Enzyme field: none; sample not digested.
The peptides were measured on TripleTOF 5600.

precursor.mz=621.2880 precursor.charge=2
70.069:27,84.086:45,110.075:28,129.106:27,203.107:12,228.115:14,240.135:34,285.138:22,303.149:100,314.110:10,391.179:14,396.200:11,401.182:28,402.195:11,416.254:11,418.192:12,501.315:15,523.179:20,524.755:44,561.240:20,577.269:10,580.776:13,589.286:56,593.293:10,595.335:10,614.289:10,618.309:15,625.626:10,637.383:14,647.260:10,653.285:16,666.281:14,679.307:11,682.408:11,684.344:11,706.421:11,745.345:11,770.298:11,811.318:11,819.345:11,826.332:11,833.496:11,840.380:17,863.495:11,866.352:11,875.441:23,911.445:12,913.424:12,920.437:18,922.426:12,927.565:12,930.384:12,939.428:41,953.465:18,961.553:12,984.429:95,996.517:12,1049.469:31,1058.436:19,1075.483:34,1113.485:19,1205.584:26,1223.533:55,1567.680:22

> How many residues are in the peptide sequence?
Its length is 10 residues.

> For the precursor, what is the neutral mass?
With 1.00728 as the proton mass, (m/z − 1.00728) × 2 = 1240.561 Da.

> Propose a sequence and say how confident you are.
KESGYNM(ox)IHF
Reliability: secure, 99%

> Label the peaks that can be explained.
240.135 is b2-H2O, 285.138 is y2-H2O, 303.149 is y2, 402.195 is b4, 589.286 is p-CH4SO^2+, 679.307 is b6, 826.332 is b7, 840.380 is y6, 939.428 is b8, 984.429 is y8, 1049.469 is y9-CH4SO, 1113.485 is y9

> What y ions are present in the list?
y2, y6, y8 and y9.

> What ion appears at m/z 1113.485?
Identity of m/z 1113.485: y9 - the last 9 residues (ESGYNMIHF), charge 1+.